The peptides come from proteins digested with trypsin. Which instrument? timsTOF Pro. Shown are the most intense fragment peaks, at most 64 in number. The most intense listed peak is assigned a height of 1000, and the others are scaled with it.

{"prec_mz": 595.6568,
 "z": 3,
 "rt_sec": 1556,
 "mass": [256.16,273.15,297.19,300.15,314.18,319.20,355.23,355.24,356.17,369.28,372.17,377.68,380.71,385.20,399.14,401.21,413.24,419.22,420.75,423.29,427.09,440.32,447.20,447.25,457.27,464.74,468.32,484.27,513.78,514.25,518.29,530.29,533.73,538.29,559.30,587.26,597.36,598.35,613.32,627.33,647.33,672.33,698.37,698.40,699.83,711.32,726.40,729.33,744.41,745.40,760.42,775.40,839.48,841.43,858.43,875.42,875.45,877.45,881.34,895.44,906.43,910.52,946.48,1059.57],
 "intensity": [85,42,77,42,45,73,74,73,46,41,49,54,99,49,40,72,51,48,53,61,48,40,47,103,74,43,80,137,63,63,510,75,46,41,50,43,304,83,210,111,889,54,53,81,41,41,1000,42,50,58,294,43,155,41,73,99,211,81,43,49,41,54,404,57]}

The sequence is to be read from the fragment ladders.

The 3+ precursor at m/z 595.6568 corresponds to a neutral mass of 1783.949 Da.

From the C-terminus, the y series, with water plus one proton (19.018) as its origin:
y? 319.20: +300.18 = a gap (residues unknown)
y? 447.25: +128.05 = Q
y? 518.29: +71.04 = A
y? 647.33: +129.04 = E
y? 760.42: +113.09 = L/I
y? 875.45: +115.03 = D
y? 946.48: +71.03 = A
y? 1059.57: +113.09 = L/I
Last y ion to MH+: 725.39 = a gap (residues unknown)

Series: b; read from: N-terminus; start: a proton (1.007):
b? 256.16: +255.15 = a gap that fits R + V (order open)
b? 355.24: +99.08 = V
b? 468.32: +113.08 = L/I
b? 597.36: +129.04 = E
b? 726.40: +129.04 = E
b? 839.48: +113.08 = L/I
b? 910.52: +71.04 = A

Sequence with mass gaps: [255.15]VLEELADLEAQ[300.18]. L is written for L/I.

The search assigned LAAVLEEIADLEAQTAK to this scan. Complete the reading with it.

The gap of 255.15 is LAA, calculated 255.158.
The gap of 300.18 is TAK, calculated 300.180.
Calculated mass 1783.957 Da; observed 1783.949 Da.

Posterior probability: 99%
Assignments:
mz,ion
256.16,b3
319.20,y3
355.24,b4
372.17,int(LEE)
380.71,y7 2+
413.24,int(AVLE)
440.32,a5
447.25,y4
464.74,y9-H2O 2+
468.32,b5
518.29,y5
530.29,y10 2+
597.36,b6
647.33,y6
698.40,a7
726.40,b7
760.42,y7
839.48,b8
858.43,y8-NH3
875.45,y8
910.52,b9
946.48,y9
1059.57,y10